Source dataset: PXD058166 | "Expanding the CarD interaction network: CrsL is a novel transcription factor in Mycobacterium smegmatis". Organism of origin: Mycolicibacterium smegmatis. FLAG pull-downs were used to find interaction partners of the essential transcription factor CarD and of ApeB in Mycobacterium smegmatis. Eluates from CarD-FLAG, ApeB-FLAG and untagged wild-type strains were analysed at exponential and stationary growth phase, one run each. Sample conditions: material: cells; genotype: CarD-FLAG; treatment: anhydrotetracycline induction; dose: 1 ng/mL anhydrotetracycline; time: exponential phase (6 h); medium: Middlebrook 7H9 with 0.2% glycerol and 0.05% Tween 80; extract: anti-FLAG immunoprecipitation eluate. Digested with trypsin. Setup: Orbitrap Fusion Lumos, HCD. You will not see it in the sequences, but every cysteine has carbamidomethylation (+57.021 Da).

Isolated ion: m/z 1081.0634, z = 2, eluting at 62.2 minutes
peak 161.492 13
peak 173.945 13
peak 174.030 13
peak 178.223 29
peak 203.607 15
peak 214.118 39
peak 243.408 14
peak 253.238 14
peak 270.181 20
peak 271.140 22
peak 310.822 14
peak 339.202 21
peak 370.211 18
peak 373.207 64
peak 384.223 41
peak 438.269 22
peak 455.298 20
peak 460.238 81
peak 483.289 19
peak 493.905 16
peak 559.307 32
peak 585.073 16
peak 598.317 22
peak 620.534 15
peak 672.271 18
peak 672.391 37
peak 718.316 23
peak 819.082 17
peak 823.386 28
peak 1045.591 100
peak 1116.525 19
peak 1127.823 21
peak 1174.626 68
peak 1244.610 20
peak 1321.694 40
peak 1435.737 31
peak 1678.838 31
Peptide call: LGVNVDQNFEPLYIVSPEK (confidence 99%)
PTMs: none
Precursor error: +0.9 ppm
Intensity explained: 68%
Bond coverage: 12 of 18
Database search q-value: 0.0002
Taxon: Mycolicibacterium smegmatis
Ion assignments:
  373.21 y3
  460.24 y4
  559.31 y5
  672.39 y6
  1045.59 y9
  1174.63 y10
  1321.69 y11
  1435.74 y12
  1678.84 y14
  270.18 b3
  384.22 b4
  483.29 b5
  598.32 b6
  1116.53 b10
  823.39 b8-17
  455.30 a5
  214.12 int. VN
  271.14 int. GVN